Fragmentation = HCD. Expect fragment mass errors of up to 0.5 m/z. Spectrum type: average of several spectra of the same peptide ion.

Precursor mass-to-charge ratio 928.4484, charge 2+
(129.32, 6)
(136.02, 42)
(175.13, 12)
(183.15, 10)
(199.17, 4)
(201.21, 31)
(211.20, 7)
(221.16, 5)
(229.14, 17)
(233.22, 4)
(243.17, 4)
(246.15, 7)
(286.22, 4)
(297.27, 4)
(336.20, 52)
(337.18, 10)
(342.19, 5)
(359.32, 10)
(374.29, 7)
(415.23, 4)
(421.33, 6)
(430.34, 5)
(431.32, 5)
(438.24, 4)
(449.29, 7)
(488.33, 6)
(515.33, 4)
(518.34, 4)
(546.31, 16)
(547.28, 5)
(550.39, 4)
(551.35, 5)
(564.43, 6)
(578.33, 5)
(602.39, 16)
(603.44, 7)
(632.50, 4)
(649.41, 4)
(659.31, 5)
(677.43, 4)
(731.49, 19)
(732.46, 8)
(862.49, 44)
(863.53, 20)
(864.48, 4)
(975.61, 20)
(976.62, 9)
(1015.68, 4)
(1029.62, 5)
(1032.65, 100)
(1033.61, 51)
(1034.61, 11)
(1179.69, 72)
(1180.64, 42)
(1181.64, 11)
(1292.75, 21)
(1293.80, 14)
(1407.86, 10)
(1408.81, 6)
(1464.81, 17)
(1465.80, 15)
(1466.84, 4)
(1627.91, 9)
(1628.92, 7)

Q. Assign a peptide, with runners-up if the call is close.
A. EVYGDLFGLMENELAR
Estimated confidence: 99%

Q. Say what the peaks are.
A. y1 at 175.13; y2 at 246.15; y3 at 359.32; y4 at 488.33; y5 at 602.39; y6 at 731.49; y7 at 862.49; y8 at 975.61; y9 at 1032.65; y10 at 1179.69; y11 at 1292.75; y12 at 1407.86; y13 at 1464.81; y14 at 1627.91; b2 at 229.14; b4 at 449.29; b5 at 564.43; b6 at 677.43; y9-NH3 at 1015.68; b2-H2O at 211.20; b3-H2O at 374.29; b4-H2O at 431.32; b5-H2O at 546.31; b6-H2O at 659.31; a2 at 201.21; a4 at 421.33; a6 at 649.41; imm Y at 136.02; y5 isotope at 603.44; y6 isotope at 732.46; y7 isotope at 863.53; y8 isotope at 976.62; y9 isotope at 1033.61; y10 isotope at 1180.64; y11 isotope at 1293.80; y12 isotope at 1408.81; y13 isotope at 1465.80; y14 isotope at 1628.92

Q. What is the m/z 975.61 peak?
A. m/z 975.61: y8, the last 8 residues (LMENELAR), charge 1+.